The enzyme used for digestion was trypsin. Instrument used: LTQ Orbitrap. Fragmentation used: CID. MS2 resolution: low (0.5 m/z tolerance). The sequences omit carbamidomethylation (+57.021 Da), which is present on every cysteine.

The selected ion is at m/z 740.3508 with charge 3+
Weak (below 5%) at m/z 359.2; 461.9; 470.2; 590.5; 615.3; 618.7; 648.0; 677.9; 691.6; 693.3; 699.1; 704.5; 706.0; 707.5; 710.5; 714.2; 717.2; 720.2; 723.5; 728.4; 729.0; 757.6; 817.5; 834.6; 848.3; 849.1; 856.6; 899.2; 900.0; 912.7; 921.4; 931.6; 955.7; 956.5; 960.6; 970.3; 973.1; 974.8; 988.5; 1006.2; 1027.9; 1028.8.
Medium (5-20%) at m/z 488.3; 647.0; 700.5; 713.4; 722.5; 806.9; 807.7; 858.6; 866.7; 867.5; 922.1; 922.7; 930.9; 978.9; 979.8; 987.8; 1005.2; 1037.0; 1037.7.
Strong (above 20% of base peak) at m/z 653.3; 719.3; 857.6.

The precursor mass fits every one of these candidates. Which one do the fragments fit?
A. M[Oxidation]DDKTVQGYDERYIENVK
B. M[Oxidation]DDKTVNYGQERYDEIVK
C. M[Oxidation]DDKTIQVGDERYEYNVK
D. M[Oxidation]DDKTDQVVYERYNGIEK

B, namely M[Oxidation]DDKTVNYGQERYDEIVK. Count of matched b and y ions: 10 for A, 17 for B, 9 for C and 7 for D.

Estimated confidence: 99%
Peak labels: y3 359.2, y16^3+ 653.3, y14^2+ 857.6, b14^2+ 866.7, b15^2+ 930.9, b16^2+ 987.8, b17^2+ or y17^2+ 1037.0